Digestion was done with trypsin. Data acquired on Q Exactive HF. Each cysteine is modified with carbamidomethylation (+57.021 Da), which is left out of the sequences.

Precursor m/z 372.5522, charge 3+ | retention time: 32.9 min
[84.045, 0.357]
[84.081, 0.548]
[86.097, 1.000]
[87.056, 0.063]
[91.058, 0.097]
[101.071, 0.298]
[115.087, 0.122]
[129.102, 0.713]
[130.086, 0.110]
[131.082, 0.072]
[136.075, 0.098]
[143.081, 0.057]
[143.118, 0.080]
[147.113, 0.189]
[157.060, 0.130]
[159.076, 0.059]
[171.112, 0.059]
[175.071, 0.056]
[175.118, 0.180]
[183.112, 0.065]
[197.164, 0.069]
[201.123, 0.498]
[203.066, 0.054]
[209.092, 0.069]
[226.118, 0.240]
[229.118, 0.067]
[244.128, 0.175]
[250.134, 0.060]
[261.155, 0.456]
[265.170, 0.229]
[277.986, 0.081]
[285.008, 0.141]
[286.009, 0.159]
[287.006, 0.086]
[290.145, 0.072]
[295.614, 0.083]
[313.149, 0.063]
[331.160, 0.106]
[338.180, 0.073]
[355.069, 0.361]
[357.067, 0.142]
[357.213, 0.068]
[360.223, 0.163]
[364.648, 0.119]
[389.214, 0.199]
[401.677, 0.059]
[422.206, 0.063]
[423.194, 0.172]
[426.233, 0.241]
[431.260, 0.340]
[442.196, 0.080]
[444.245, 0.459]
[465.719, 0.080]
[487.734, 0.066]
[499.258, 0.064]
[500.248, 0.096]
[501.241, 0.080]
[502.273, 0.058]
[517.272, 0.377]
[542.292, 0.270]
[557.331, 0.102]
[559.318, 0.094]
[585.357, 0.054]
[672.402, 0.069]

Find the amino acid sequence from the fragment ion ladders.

The precursor is at m/z 372.5522, its charge is 3+, and its neutral mass is 1114.635 Da.

With water plus a proton (19.018) as the starting point, the y ladder from the C-terminus reads:
y1 147.113: +128.095 = K
y2 261.155: +114.042 = N
y3 360.223: +99.068 = V
y4 431.260: +71.037 = A
y5 559.318: +128.058 = Q
y6 672.402: +113.084 = L/I
The whole peptide (MH+) lies 443.24 above the last y ion, matching unidentified residues

Reading the b ions from the N-terminus, with a proton (1.007) as the start:
b2 203.066: +202.059 = a gap, perhaps A + M, or D + S
b3 331.160: +128.094 = K
b4 444.245: +113.085 = L/I
b5 557.331: +113.086 = L/I

These singly charged ions give only part of the sequence: [202.059]KLLQAVNK. Each L may be isoleucine.

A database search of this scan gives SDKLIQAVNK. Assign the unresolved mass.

202.059 Da is SD, whose residues add up to 202.059.
Whole peptide: calculated 1114.635 Da, measured 1114.635.

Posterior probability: 0.99
Labelled peaks:
mz,ion
84.045,Q-NH3 immonium
84.081,K-NH3 immonium
86.097,L/I immonium
87.056,N immonium
101.071,Q immonium
129.102,y1-H2O
130.086,y1-NH3
131.082,y2++
147.113,y1
175.071,a2
203.066,b2
244.128,y2-NH3
261.155,y2
313.149,b3-H2O
331.160,b3
357.213,int(DKL)
360.223,y3
426.233,b4-H2O
431.260,y4
444.245,b4
542.292,y5-NH3
557.331,b5
559.318,y5
672.402,y6